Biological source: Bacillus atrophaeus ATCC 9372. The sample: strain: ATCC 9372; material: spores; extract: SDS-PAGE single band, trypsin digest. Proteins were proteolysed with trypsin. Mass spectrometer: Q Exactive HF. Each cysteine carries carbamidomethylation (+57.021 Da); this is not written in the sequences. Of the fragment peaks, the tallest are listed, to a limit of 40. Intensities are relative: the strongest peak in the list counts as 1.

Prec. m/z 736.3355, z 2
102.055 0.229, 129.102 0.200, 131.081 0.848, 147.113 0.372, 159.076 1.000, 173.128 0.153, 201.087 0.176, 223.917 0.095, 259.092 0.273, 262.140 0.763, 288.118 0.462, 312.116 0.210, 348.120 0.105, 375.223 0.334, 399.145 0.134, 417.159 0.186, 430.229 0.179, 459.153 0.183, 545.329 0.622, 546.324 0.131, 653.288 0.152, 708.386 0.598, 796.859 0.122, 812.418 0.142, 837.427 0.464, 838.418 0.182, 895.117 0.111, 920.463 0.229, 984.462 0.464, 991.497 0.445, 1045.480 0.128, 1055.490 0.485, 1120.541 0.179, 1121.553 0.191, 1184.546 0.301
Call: SAEEAM(+15.99)EYGLIDK, probability 99%
Modified residues: oxidation on M6 | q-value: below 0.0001 | Observed mass: 1470.656 Da | Residues the ladder does not order: S1-A2, G9-L10
Fragment matches:
- 159.076: b2
- 131.081: a2
- 262.140: y2
- 545.329: y5
- 708.386: y6
- 1055.490: y9
- 837.427: y7
- 984.462: y8
- 288.118: b3
- 147.113: y1
- 375.223: y3
- 1184.546: y10
- 259.092: internal EE
- 102.055: immonium E
- 920.463: y8-CH4SO
- 129.102: y1-H2O
- 1121.553: y10-CH4SO isotope
- 417.159: b4
- 1120.541: y10-CH4SO
- 201.087: internal AE
- 399.145: b4-H2O
- 348.120: internal EAM(+15.99)